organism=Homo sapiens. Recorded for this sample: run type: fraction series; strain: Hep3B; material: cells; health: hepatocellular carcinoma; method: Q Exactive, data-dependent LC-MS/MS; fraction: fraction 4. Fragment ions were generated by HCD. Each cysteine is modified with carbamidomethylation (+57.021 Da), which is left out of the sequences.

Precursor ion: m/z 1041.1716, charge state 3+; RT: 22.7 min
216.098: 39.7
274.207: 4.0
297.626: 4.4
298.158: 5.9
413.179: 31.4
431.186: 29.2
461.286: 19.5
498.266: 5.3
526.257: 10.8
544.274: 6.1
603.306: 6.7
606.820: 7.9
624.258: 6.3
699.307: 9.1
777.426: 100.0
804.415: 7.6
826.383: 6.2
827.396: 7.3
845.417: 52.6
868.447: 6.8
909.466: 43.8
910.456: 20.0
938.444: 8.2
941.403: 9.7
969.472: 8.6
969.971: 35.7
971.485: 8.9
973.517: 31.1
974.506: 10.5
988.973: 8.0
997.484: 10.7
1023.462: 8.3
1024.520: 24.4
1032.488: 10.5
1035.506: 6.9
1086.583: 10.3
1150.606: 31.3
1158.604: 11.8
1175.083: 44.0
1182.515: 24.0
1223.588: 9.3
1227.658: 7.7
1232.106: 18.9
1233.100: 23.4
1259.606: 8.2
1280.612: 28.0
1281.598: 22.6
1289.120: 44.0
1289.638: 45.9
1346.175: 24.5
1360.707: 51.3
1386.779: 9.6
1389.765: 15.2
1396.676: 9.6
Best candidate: NTNTINNGTQQQAQSMTTTIKPGDDWKK with an M+1 precursor - 90%
Mods: none
Formula: C129H210N40O48S
Explained intensity: 40%
Bonds covered: 12 of 27
Source protein: Probable ATP-dependent RNA helicase DDX6 (DDX6, P26196)
Taxon: Homo sapiens
Measured neutral mass: 3120.493 Da (M+1 peak)
Peak assignments: y7 = 845.42 | y21(2+) = 1175.08 | y23(2+) = 1289.12 | b2 = 216.10 | b4-18 = 413.18 | y8 = 973.52 | b4 = 431.19 | y23-17(2+) = 1280.61 | y3 = 461.29 | y22(2+) = 1232.11 | y12 = 1389.77 | b5-18 = 526.26 | y9 = 1086.58 | y22-17(2+) = 1223.59 | int PGDDWK = 699.31 | y14(2+) = 804.42 | y7-18 = 827.40 | y15(2+) = 868.45 | b5 = 544.27